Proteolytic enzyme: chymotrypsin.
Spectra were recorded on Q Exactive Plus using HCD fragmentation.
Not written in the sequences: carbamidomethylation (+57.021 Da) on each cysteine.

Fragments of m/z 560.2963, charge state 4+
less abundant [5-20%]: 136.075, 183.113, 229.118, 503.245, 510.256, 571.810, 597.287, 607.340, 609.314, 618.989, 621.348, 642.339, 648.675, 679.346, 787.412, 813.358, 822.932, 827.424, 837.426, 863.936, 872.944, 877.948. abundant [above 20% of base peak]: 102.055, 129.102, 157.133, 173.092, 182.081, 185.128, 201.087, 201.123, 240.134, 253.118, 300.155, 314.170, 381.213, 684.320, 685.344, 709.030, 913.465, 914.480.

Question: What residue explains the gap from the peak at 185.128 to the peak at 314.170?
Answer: Gap: 129.042 | Match: glutamate (E) | Residue mass: 129.043

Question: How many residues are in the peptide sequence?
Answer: The peptide has 21 residues.

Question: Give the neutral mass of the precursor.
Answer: Neutral mass = 4 × (m/z − 1.00728) = 2237.156 Da.

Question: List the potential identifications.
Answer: LAEVATGEKRATVVESSEKAY
Reliability: very strong

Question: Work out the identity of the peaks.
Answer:
102.055 → imm. E
136.075 → imm. Y
157.133 → a2
173.092 → int(AT)
182.081 → y1
183.113 → int(TV-H2O)
185.128 → b2
201.087 → int(AE)
201.123 → int(TV)
229.118 → int(EV)
253.118 → y2
300.155 → int(AEV)
314.170 → b3
381.213 → y3
510.256 → y4
597.287 → y5
609.314 → y17+++
642.339 → b7
684.320 → y6
685.344 → y19+++
709.030 → y20+++
813.358 → y7
827.424 → y15++
877.948 → y16++
913.465 → y17++

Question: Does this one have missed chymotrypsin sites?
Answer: Total missed: 1 (after L1).

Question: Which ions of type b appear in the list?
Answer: b2, b3 and b7.